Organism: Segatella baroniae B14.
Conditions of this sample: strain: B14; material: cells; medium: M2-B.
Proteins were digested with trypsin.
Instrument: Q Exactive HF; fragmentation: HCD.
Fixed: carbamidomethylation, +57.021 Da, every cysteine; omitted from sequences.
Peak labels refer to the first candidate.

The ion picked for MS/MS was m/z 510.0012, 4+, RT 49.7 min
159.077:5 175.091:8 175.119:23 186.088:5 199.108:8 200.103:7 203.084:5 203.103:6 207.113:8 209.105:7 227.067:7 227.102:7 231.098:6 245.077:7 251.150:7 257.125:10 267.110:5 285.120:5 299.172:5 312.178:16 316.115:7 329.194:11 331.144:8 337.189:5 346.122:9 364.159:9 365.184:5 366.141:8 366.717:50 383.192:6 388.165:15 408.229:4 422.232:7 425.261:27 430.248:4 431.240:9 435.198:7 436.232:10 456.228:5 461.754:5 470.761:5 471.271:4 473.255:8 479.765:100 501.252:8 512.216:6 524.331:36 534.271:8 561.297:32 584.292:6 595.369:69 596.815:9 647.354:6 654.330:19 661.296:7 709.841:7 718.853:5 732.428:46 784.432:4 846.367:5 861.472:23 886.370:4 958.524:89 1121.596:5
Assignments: y1 +R at 175.119, y3 +PG at 329.194, b2 +HL at 251.150, b8 at 886.370, b9(2+) +H at 512.216, y4-NH3(2+) at 207.113
Assignment: HLYGDNADHIAETGLTPGR
Estimated confidence: 0.90
Modified residues: none; Protein match: Putative lipoprotein (PBR_0364, D8DY15); Protein's organism: Segatella baroniae; Neutral mass: 2035.976 Da; Order taken from the database: H1-L2, Y3-D8, I10-T16, P17-G18